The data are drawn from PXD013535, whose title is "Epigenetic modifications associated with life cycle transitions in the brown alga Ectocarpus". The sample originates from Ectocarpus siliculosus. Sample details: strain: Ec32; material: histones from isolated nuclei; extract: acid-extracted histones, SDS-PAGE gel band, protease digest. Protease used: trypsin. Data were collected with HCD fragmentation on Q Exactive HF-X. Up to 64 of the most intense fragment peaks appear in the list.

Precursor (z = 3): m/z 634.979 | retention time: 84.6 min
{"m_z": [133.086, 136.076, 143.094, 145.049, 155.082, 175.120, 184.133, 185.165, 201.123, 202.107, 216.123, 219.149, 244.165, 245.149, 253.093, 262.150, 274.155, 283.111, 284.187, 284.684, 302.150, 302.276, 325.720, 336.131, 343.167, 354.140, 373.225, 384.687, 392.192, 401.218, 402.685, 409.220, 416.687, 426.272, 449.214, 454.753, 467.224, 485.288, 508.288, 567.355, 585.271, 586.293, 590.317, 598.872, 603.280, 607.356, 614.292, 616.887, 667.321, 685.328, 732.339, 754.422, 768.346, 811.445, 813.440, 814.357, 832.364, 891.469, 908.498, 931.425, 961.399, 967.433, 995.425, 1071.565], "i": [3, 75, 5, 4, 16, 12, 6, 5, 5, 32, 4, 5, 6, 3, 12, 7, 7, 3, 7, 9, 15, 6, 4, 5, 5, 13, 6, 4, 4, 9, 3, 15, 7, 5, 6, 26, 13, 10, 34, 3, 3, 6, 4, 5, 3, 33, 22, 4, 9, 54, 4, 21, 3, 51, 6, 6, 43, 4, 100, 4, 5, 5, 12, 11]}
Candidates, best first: {"DHTLFAM[Oxidation]YPGFVVFSR": "secure"}
Modified residues: oxidation on M7
Formula: C90H127N21O23S
Bonds covered: 14 of 15
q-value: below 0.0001
Protein: 50S ribosomal protein L27, chloroplastic (Esi_0133_0066, D7FJF8)
Observed mass: 1901.915 Da
Order taken from the database: D1-H2
What each peak is:
ion	m/z
y8	908.498
imm(Y)	136.076
b6	685.328
y7	811.445
b7	832.364
y4	508.288
y5	607.356
y8²⁺	454.753
b5	614.292
y6	754.422
int PG	155.082
y3	409.220
int PGF	302.150
b3	354.140
b4	467.224
b8	995.425
y1	175.120
b2	253.093
y9	1071.565
b6-H2O	667.321
int PGFV	401.218
b7²⁺	416.687
y2	262.150
b4-H2O	449.214
b7-H2O	814.357
a5	586.293
b3-H2O	336.131
a8	967.433
b6²⁺	343.167
y3-NH3	392.192
b8-CH4SO	931.425
y8-NH3	891.469